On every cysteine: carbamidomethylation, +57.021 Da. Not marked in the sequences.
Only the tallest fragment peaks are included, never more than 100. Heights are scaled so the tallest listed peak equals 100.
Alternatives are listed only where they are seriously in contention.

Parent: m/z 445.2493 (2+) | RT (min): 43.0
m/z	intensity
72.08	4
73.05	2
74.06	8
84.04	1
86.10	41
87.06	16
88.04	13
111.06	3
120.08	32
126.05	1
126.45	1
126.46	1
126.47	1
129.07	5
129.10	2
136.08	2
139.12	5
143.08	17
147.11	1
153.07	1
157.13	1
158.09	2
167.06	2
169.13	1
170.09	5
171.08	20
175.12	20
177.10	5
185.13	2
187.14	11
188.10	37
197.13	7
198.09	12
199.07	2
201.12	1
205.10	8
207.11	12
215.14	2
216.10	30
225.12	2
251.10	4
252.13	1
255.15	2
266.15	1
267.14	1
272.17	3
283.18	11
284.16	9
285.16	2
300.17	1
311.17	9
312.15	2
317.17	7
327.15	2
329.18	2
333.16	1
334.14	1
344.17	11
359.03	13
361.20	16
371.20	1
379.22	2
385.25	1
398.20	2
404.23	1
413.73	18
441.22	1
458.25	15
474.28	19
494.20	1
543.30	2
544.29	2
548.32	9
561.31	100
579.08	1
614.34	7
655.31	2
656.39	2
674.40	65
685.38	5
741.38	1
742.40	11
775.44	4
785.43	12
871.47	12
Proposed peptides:
#1 NTLSLWR: confident
Modifications: none; Elemental formula: C40H64N12O11; Error: +2.6 ppm; Intensity explained: 58%; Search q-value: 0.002; Precursor neutral mass: 888.484 Da; Specificity: one end was not made by the enzyme
Ions assigned: 74.06 = immonium T, 86.10 = immonium L/I, 87.06 = a1, 158.09 = y1-NH3, 175.12 = y1, 187.14 = int. TL-CO, 188.10 = a2, 197.13 = int. TL-H2O, 198.09 = b2-H2O, 199.07 = b2-NH3, 201.12 = int. LS, 215.14 = int. TL, 216.10 = b2, 300.17 = int. LW, 311.17 = b3-H2O, 312.15 = b3-NH3, 329.18 = b3, 344.17 = y2-NH3, 361.20 = y2, 379.22 = y6-H2O++, 398.20 = b4-H2O, 474.28 = y3, 543.30 = y4-H2O, 544.29 = y4-NH3, 561.31 = y4, 656.39 = y5-H2O, 674.40 = y5

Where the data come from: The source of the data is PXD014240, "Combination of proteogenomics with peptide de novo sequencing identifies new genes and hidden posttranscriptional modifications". Sample organism: Sordaria macrospora. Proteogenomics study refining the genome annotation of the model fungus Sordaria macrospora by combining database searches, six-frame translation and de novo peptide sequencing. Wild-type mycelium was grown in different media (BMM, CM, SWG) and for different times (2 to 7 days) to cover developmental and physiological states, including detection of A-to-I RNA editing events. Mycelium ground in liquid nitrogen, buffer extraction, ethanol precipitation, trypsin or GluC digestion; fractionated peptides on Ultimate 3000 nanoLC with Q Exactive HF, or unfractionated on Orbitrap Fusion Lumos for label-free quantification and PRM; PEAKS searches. Enzyme: trypsin.